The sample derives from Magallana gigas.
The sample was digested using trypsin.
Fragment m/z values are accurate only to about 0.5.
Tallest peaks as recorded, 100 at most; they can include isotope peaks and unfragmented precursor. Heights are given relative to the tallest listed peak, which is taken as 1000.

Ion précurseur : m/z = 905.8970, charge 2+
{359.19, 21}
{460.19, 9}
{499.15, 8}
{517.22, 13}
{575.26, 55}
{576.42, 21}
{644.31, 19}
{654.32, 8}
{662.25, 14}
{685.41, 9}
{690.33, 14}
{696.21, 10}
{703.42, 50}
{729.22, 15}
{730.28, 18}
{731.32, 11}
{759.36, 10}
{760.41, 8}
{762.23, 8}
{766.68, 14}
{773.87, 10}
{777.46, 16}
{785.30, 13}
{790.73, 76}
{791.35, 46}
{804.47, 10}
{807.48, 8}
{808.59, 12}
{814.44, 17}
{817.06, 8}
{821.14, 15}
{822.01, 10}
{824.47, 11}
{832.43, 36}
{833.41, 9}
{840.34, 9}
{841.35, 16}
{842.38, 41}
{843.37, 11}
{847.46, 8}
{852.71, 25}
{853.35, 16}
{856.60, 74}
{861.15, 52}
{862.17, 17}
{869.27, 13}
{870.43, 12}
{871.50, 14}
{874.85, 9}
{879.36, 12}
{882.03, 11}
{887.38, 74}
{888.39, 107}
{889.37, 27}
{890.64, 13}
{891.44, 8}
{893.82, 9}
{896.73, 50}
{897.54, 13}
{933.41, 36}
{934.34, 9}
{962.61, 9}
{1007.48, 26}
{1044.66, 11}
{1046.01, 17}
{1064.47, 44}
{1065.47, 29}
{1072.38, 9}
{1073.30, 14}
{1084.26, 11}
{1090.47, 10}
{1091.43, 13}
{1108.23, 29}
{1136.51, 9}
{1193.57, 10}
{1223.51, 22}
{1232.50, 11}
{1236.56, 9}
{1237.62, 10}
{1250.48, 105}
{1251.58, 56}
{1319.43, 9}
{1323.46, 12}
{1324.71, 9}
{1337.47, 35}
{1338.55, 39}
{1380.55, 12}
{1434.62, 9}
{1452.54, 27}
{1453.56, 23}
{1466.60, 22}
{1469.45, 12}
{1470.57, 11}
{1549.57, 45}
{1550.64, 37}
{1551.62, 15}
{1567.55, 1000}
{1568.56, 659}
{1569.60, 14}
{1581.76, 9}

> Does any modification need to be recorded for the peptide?
No.

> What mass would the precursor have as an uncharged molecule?
Take the m/z, subtract 1.00728, multiply what remains by 2, and you get 1809.779 Da.

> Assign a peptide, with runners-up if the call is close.
VMNSEGEMTEKSEDPK (secure, 99%)

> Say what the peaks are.
* 1567.55 = b14
* 1568.56 = b14 13C
* 1250.48 = y11
* 790.73 = y14++
* 856.60 = y15++
* 1251.58 = y11 13C
* 575.26 = y5
* 861.15 = b8-NH3
* 703.42 = y6
* 1549.57 = b14-H2O
* 1064.47 = y9
* 933.41 = y8
* 832.43 = y7
* 1065.47 = y9 13C
* 1452.54 = b13
* 1453.56 = b13 13C
* 1466.60 = y13
* 576.42 = y5 13C
* 359.19 = y3
* 862.17 = b8-NH3 13C
* 833.41 = y7 13C
* 934.34 = y8 13C

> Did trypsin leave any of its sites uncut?
Yes, 1: after K11.

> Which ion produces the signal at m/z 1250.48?
The peak at m/z 1250.48 comes from y11, that is, the last 11 residues (GEMTEKSEDPK), charge 1+.